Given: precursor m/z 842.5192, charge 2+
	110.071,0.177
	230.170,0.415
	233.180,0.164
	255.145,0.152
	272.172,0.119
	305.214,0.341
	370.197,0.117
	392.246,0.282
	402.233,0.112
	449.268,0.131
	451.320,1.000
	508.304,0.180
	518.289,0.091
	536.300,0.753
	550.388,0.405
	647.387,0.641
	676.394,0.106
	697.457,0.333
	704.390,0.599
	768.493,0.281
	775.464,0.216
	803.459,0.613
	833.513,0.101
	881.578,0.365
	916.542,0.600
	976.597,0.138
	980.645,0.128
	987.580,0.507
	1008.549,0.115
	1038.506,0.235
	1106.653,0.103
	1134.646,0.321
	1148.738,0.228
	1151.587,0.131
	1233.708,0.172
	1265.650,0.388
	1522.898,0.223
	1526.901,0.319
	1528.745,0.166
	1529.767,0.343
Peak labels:
- intact tag, 305.214
- b1, 392.246
- b2, 449.268
- y1, 451.320
- a3, 508.304
- b3-H2O, 518.289
- b3, 536.300
- y2, 550.388
- a5, 676.394
- y3, 697.457
- b5, 704.390
- y4, 768.493
- a6, 775.464
- b6, 803.459
- parent-H2O++, 833.513
- y5, 881.578
- b7, 916.542
- y6, 980.645
- b8, 987.580
- a9, 1106.653
- b9, 1134.646
- y8, 1148.738
- b10, 1233.708
Putative peptide: [+304.2071]-SGSPAVLAFVK[+304.2071], 99%
Molecular formula: C66[13C]14H132N14[15N]4O20
Theoretical neutral mass: 1683.0216 Da
Share of listed intensity explained: 67%
Protein: Nuclear pore membrane glycoprotein 210 (Nup210, Q9QY81)
Protein positions: 1725-1735
Organism: Mus musculus
Order not shown by the fragments: P4-A5

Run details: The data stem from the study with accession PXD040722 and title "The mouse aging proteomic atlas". The biological source of the sample is Mus musculus. The sample: strain: C57BL/6J; genotype: wild type; mixed in run: ages 6, 15, 24 and 30 months. The sample was digested using trypsin. The peptides were measured on Orbitrap Fusion Lumos.